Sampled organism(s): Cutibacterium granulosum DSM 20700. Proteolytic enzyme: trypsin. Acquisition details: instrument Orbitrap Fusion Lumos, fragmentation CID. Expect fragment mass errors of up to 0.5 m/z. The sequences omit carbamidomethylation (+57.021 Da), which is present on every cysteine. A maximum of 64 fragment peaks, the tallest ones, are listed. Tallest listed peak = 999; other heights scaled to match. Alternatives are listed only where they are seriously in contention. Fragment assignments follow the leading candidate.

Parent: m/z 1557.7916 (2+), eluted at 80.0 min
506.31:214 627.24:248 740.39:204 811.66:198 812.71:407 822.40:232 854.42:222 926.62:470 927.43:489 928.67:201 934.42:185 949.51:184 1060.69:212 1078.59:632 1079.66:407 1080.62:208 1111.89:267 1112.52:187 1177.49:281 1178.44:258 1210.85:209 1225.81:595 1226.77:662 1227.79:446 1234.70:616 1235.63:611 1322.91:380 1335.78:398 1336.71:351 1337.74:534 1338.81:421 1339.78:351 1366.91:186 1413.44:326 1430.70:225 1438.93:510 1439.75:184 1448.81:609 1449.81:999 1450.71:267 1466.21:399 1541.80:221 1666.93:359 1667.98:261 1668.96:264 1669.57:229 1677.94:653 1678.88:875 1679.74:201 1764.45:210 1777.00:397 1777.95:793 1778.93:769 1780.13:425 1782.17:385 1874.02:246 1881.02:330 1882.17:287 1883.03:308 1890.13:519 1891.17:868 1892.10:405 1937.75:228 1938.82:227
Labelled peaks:
ion	m/z
y(4)	506.31
y(8)	949.51
y(9) +E	1078.59
y(10) +V	1177.49
y(11) +G	1234.70
y(12) +T	1335.78
y(13) +I	1448.81
y(15) +ND	1677.94
y(16) +V	1777.00
y(17) +I	1890.13
b(8)	811.66
b(9) +D	926.62
b(12) +LAD	1225.81
b(16)	1666.93
b(18) +IT	1881.02
y(9)-H2O	1060.69
y(9) M+1	1079.66
y(10) M+1	1178.44
y(12) M+1	1336.71
b(16) M+1	1667.98
b(18) M+1	1882.17
Candidate: ADKAQILADLADIVNDITGVEQSEVTEEK (0.99)
PTMs: none | Molecular formula: C132H220N34O52 | Theoretical neutral mass: 3113.5616 Da | Intensity explained: 34% | Bond coverage: 12 of 28 | Precursor neutral mass: 3113.569 Da | Residues whose order the peaks leave open: A1-A8, L10-D12, N15-D16, Q22-V25, T26-K29